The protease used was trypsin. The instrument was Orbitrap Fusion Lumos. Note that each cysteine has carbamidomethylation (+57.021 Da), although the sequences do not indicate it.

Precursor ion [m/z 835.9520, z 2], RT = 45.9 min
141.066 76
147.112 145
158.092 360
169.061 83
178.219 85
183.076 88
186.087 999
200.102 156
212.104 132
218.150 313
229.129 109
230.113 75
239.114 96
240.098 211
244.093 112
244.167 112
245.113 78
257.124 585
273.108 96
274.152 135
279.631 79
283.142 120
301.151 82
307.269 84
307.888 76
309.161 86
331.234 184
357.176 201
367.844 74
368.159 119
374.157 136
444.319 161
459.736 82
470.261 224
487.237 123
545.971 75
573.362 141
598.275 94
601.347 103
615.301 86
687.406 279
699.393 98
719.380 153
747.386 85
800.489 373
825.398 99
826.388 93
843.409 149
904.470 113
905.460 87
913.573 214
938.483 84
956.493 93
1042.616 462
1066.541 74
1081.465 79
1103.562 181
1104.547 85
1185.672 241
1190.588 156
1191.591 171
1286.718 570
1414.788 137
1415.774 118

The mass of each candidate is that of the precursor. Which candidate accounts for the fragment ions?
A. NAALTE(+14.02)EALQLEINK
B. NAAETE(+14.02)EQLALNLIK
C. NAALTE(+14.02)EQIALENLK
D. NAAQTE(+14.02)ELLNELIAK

D fits best. Count the b and y ions that match: 4 for A, 4 for B, 6 for C and 14 for D.

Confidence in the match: fairly high
Peaks accounted for: y1 = 147.112, a2 = 158.092, b2-17 = 169.061, b2 = 186.087, int(AQ) = 200.102, int(QT-18) = 212.104, y2 = 218.150, a3 = 229.129, int(QT) = 230.113, b3-18 = 239.114, b3-17 = 240.098, int(NE) = 244.093, int(TE(+14.02)) = 245.113, b3 = 257.124, int(E(+14.02)E) = 273.108, int(AQT-18) = 283.142, int(AQT) = 301.151, y3 = 331.234, int(LNE) = 357.176, b4-17 = 368.159, int(TE(+14.02)E) = 374.157, y4 = 444.319, int(ELLN) = 470.261, int(TE(+14.02)EL) = 487.237, y5 = 573.362, y6 = 687.406, y7 = 800.489, y8 = 913.573, y9 = 1042.616, y10 = 1185.672, y11 = 1286.718, y12 = 1414.788